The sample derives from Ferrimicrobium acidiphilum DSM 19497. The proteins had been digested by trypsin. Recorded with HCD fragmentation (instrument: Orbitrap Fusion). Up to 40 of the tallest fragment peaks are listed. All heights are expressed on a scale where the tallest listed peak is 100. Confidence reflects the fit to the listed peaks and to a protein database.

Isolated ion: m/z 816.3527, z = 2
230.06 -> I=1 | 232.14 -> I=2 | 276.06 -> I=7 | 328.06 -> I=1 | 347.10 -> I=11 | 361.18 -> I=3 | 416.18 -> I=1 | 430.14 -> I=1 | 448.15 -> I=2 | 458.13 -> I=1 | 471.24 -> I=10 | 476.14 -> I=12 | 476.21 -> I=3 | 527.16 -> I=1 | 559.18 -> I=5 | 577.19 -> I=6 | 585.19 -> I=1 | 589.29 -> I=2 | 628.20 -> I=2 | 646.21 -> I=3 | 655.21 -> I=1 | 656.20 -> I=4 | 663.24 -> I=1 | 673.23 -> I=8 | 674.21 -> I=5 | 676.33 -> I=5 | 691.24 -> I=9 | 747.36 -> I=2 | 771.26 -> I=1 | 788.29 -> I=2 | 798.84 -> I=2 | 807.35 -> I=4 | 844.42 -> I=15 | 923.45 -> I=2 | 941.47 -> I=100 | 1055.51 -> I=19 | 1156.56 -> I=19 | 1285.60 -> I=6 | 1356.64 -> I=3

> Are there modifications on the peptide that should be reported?
Yes, it bears carbamidomethylation on C1.

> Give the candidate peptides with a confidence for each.
C(cam)DAETNPPASIDEGR
Confidence in the match: very high, 99%

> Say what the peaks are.
941.47  y9
1055.51  y10
1156.56  y11
844.42  y8
476.14  b4
347.10  b3
471.24  y9^2+
691.24  b6
673.23  b6-18
276.06  b2
1285.60  y12
577.19  b5
559.18  b5-18
676.33  y6
674.21  b6-17
807.35  precursor-18^2+
476.21  y4
1356.64  y13
361.18  y3
923.45  y9-18
747.36  y7
788.29  b7
589.29  y5
448.15  a4
232.14  y2
458.13  b4-18
663.24  a6
416.18  AETN internal
771.26  b7-17

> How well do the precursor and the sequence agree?
A theoretical m/z of 816.3519 puts the error at +0.9 ppm.

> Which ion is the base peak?
You are looking at y9 at m/z 941.47, which corresponds to the last 9 residues (PPASIDEGR), charge 1+.

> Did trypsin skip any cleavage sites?
Zero.